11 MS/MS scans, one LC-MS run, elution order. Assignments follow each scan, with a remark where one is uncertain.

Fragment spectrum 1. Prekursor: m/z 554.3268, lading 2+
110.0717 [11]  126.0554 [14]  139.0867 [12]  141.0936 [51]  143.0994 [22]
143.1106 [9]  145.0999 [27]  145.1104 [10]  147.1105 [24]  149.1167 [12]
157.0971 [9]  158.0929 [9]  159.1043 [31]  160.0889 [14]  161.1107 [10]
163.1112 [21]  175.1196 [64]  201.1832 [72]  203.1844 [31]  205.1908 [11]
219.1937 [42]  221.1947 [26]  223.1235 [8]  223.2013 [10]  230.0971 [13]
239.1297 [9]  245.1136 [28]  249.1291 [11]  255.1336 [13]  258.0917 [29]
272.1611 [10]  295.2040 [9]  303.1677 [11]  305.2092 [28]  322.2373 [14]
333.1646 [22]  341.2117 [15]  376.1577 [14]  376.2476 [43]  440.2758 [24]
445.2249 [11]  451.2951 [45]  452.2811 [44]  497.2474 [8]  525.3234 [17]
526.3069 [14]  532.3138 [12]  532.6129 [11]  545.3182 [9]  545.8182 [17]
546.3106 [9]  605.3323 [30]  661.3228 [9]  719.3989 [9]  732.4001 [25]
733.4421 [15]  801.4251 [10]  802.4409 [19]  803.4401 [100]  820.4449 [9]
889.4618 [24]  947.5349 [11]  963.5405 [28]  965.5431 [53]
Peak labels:
| m/z | ion |
|---|---|
| 175.1196 | y1+ |
| 732.4001 | y6+ |
| 376.2476 | b1+ |
| 719.3989 | b4+ |
| 820.4449 | b5+ |
| 158.0929 | y1-NH3+ |
| 802.4409 | b5-H2O+ |
| 545.3182 | parent-H2O++ |
| 545.8182 | parent-NH3++ |
Interpretation: (+304.21)-ANTQTIR
Match probability: 0.65

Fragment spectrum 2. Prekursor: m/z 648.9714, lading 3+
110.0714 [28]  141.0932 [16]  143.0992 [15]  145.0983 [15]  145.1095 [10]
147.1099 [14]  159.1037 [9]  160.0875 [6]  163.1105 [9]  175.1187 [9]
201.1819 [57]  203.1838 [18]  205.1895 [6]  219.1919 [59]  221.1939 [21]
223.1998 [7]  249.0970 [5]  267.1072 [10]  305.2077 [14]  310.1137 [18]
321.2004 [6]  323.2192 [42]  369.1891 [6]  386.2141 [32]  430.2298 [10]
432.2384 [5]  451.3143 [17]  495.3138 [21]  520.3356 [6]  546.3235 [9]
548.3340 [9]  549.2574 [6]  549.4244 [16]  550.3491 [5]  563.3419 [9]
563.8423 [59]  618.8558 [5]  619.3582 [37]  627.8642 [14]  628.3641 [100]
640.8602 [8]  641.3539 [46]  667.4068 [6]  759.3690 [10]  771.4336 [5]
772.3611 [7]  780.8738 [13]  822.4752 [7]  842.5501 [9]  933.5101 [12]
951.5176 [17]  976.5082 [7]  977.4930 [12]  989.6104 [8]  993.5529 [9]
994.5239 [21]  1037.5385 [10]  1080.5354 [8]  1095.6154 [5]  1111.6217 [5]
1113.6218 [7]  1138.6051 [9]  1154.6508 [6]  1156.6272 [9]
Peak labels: -
Interpretation: none found

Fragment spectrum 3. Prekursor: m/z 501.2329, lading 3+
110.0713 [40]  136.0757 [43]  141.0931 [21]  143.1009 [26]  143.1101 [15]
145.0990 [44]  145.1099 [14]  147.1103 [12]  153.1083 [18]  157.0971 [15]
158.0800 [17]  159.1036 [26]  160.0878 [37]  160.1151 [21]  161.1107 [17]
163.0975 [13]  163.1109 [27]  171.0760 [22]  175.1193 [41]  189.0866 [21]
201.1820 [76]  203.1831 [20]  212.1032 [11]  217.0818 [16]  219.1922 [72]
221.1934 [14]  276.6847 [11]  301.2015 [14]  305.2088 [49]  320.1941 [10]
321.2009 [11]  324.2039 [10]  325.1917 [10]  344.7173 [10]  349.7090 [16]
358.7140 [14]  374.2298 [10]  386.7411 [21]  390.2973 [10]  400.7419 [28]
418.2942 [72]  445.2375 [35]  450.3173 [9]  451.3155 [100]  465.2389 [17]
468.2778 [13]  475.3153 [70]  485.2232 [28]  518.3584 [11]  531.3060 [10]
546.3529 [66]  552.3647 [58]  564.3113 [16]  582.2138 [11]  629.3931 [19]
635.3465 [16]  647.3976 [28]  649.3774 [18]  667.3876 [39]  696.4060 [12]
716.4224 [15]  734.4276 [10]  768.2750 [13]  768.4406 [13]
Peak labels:
| m/z | ion |
|---|---|
| 175.1193 | y1+ |
| 582.2138 | y4+ |
| 768.2750 | y6+ |
| 465.2389 | b1+ |
| 564.3113 | b2+ |
| 635.3465 | b3+ |
| 734.4276 | b4+ |
Interpretation: (+304.21)-C(+57.02)VAVADC(+57.02)SC(+57.02)R
Match probability: 0.65

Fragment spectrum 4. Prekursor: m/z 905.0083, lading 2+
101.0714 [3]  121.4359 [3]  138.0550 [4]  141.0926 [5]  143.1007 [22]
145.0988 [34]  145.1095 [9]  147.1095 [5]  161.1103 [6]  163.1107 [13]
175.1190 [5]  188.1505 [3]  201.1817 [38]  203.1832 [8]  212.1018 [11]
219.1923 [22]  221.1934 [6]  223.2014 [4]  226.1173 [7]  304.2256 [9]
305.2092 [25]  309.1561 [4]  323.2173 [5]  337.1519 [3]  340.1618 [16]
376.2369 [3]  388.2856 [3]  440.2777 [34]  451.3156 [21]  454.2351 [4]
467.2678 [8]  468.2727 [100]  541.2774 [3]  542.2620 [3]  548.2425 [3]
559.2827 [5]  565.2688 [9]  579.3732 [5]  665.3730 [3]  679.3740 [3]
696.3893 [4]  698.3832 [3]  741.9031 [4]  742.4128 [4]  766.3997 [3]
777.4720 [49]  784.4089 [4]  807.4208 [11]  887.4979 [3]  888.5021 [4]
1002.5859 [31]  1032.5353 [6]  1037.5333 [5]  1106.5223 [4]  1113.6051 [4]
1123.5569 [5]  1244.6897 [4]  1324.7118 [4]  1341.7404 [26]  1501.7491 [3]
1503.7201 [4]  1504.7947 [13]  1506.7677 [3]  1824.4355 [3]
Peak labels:
| m/z | ion |
|---|---|
| 451.3156 | y1+ |
| 579.3732 | y2+ |
| 777.4720 | y4+ |
| 1002.5859 | y6+ |
| 1244.6897 | y8+ |
| 1341.7404 | y9+ |
| 468.2727 | b1+ |
| 679.3740 | b3+ |
| 807.4208 | b4+ |
| 1032.5353 | b6+ |
| 888.5021 | y5-NH3+ |
| 1113.6051 | y7-NH3+ |
| 1324.7118 | y9-NH3+ |
| 440.2777 | a1+ |
| 212.1018 | PN internal |
| 226.1173 | QP internal |
| 340.1618 | PNQ internal |
| 565.2688 | PNQPQ internal |
| 101.0714 | immonium Q |
| 305.2092 | tag ion |
Interpretation: (+304.21)-YPNQPQPTQK(+304.21)
Match probability: 0.90
Theoretical neutral mass: 1808.0042 Da

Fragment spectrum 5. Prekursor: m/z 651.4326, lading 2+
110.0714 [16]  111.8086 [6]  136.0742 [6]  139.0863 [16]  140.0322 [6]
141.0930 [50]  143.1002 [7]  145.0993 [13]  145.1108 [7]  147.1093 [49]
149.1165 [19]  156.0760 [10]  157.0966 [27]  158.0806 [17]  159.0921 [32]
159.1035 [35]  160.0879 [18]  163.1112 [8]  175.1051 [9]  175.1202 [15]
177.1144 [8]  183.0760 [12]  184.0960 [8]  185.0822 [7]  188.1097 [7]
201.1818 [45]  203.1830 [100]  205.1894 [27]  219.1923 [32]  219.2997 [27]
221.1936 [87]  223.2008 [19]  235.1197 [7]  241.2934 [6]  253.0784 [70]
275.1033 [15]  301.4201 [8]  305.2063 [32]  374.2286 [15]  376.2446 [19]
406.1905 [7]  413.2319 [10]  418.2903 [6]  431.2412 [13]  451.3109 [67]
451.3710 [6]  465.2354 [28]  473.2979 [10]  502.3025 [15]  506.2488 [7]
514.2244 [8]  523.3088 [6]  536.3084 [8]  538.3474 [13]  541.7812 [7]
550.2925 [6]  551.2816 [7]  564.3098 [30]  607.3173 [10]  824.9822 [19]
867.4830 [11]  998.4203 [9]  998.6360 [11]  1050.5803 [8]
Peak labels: -
Interpretation: unidentified

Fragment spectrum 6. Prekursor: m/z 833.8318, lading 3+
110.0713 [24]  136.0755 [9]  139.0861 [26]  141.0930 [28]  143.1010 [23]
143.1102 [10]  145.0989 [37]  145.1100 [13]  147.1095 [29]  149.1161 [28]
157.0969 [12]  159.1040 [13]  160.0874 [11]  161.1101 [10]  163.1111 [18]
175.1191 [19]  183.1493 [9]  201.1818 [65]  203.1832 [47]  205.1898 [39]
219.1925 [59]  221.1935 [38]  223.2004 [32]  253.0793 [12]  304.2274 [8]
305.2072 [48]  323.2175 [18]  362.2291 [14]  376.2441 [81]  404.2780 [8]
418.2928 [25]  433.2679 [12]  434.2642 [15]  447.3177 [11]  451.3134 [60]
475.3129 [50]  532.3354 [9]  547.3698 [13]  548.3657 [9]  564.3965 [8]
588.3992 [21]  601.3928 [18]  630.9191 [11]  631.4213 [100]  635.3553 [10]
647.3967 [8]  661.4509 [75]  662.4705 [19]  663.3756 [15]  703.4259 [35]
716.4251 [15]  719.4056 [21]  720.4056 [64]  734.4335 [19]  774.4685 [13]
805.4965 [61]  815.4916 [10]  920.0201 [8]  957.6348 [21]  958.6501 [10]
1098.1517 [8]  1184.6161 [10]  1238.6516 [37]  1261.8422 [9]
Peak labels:
| m/z | ion |
|---|---|
| 451.3134 | y1+ |
| 564.3965 | y2+ |
| 661.4509 | y3+ |
| 1261.8422 | y6+ |
| 631.4213 | y6++ |
| 376.2441 | b1+ |
| 475.3129 | b2+ |
| 588.3992 | b3+ |
| 703.4259 | b4+ |
| 774.4685 | b5+ |
| 1238.6516 | b9+ |
| 920.0201 | b12++ |
| 547.3698 | y2-NH3+ |
| 447.3177 | a2+ |
| 601.3928 | PAK(+304.21) internal |
Interpretation: (+304.21)-AVIDATTFDPAK(+304.21)PIK(+304.21)
Match probability: 0.98
Theoretical neutral mass: 2498.4876 Da

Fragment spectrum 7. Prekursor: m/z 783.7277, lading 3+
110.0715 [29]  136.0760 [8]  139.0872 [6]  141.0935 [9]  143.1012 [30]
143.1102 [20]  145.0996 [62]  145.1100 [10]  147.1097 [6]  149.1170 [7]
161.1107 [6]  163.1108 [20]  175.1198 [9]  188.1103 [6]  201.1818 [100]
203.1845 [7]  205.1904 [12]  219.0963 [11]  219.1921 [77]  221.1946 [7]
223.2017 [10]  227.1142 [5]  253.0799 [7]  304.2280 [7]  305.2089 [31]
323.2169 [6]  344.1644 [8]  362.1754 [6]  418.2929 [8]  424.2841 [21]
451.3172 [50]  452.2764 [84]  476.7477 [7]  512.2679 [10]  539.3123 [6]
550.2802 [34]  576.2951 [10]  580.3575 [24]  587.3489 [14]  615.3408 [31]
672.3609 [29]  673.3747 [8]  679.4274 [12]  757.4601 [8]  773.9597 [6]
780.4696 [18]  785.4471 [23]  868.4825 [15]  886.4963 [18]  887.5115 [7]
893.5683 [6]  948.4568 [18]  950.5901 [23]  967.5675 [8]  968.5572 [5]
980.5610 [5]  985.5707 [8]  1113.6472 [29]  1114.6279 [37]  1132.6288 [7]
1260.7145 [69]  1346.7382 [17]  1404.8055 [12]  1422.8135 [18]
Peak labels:
| m/z | ion |
|---|---|
| 175.1198 | y1+ |
| 227.1142 | y3++ |
| 550.2802 | y4+ |
| 948.4568 | y8+ |
| 539.3123 | b2+ |
| 476.7477 | b5++ |
| 512.2679 | b6++ |
| 576.2951 | b7++ |
| 110.0715 | immonium H |
| 136.0760 | immonium Y |
Interpretation: (+304.21)-YAHFEAQLHPVSDPFMR
Match probability: 0.60
Further peaks fit a co-eluting peptide: (+304.21)-FYGLTVEK(+304.21), 2+, precursor 782.96. Ions: y1+ 451.3172, y2+ 580.3575, b2+ 615.3408, y3+ 679.4274, b4+ 785.4471, b5+ 886.4963, y5+ 893.5683, y6+ 950.5901, b6+ 985.5707, y7+ 1113.6472

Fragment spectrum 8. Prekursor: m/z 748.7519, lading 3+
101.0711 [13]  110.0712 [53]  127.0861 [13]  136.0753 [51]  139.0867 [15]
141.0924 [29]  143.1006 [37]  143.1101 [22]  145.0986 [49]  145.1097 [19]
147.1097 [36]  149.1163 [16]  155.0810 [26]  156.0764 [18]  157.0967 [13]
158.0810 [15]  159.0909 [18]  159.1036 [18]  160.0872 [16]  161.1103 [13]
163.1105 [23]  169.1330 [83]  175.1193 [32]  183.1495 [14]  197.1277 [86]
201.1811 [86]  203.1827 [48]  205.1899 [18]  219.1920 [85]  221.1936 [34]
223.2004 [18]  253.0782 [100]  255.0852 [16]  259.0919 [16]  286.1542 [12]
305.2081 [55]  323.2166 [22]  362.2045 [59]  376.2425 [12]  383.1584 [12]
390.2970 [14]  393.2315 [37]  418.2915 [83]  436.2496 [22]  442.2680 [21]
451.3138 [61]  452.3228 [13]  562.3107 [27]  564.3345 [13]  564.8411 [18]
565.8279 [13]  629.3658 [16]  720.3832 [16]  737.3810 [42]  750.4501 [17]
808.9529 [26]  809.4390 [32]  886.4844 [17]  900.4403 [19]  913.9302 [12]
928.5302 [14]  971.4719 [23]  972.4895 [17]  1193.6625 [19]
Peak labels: -
Interpretation: none found

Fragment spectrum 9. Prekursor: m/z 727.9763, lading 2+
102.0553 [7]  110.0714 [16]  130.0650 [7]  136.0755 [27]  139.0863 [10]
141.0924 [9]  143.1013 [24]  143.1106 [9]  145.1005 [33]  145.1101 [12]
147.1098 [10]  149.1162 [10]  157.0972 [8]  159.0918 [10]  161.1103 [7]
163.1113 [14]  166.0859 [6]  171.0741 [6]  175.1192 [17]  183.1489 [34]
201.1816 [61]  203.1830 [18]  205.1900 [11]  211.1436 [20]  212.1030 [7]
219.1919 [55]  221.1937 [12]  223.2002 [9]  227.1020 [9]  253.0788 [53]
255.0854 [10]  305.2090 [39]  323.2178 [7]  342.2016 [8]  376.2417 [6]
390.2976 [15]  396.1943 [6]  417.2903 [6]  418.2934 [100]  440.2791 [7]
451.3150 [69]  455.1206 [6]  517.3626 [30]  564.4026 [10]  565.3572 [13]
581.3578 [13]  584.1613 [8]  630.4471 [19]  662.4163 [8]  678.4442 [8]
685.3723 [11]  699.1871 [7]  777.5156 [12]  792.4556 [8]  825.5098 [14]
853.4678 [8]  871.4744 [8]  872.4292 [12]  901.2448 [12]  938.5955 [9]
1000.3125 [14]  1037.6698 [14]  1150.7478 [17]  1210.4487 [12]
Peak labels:
| m/z | ion |
|---|---|
| 451.3150 | y1+ |
| 564.4026 | y2+ |
| 678.4442 | y3+ |
| 825.5098 | y4+ |
| 938.5955 | y5+ |
| 1037.6698 | y6+ |
| 418.2934 | b1+ |
| 517.3626 | b2+ |
| 630.4471 | b3+ |
| 777.5156 | b4+ |
| 390.2976 | a1+ |
| 305.2090 | tag ion |
Interpretation: (+304.21)-IVLFNIK(+304.21)
Match probability: 0.95
Theoretical neutral mass: 1453.9482 Da

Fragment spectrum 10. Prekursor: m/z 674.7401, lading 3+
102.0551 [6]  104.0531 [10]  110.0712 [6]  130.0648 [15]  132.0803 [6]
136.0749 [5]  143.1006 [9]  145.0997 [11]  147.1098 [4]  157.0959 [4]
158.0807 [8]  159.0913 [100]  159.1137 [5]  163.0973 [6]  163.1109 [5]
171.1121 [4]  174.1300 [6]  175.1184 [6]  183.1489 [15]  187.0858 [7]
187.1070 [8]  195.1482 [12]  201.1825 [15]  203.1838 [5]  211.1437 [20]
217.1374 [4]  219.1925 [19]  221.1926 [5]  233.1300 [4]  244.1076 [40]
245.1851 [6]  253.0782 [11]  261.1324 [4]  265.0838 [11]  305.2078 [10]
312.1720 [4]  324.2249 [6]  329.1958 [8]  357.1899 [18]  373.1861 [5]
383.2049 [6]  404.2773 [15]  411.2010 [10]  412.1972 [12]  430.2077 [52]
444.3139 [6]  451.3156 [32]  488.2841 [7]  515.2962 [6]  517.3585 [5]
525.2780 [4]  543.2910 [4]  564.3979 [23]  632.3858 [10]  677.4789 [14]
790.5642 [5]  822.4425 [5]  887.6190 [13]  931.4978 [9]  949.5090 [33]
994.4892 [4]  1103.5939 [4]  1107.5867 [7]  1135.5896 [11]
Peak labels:
| m/z | ion |
|---|---|
| 451.3156 | y1+ |
| 564.3979 | y2+ |
| 677.4789 | y3+ |
| 790.5642 | y4+ |
| 887.6190 | y5+ |
| 444.3139 | y5++ |
| 404.2773 | b1+ |
| 517.3585 | b2+ |
| 632.3858 | b3+ |
| 949.5090 | b6+ |
| 1135.5896 | b7+ |
| 931.4978 | b6-H2O+ |
| 1107.5867 | a7+ |
| 324.2249 | PLL internal |
| 102.0551 | immonium E |
| 159.0913 | immonium W |
| 305.2078 | tag ion |
Interpretation: (+304.21)-VLDTSEWPLLLK(+304.21)
Match probability: 0.99
Theoretical neutral mass: 2021.2022 Da

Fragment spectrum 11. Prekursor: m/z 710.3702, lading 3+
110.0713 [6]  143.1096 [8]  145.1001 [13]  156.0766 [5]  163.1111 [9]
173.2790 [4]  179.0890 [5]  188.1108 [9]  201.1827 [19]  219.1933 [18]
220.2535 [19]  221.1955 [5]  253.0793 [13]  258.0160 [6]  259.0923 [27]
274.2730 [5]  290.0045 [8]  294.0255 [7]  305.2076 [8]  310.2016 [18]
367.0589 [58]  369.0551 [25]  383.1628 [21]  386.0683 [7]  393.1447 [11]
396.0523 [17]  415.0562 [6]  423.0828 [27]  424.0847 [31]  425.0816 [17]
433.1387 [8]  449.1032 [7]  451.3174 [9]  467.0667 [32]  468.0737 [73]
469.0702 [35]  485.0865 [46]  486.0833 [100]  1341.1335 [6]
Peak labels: -
Interpretation: no confident match

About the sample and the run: Sample origin: Penaeus vannamei. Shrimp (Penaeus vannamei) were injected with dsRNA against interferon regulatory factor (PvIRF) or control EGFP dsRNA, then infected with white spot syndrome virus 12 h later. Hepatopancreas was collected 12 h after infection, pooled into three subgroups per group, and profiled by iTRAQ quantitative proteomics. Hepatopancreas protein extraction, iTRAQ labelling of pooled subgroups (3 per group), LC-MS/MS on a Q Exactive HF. The sample: material: hepatopancreas; treatment: white spot syndrome virus infection; time: 12 h post infection. Protein digestion was performed with trypsin. The instrument in this experiment was Q Exactive HF.